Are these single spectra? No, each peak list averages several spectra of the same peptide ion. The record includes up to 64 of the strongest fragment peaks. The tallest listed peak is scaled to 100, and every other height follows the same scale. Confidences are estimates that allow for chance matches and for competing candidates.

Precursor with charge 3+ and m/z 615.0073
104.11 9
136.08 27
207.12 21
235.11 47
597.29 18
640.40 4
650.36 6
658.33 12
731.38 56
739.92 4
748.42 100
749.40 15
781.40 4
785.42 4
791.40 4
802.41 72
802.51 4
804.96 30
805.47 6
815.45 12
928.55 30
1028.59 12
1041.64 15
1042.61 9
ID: AYLPVRDLIAGQEIER
Probability: 90%
Modified residues: none; Share of listed intensity explained: 74%; Cleavages seen: 7 of 15
Ions assigned: a2 at 207.12 | b2 at 235.11 | y11²⁺ at 650.36 | y6 at 731.38 | y13²⁺ at 748.42 | y7 at 802.41 | y14²⁺ at 804.96 | b7 at 815.45 | b8 at 928.55 | y9 at 1028.59

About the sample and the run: Organism of origin: Zea mays. The fragmentation method was CID.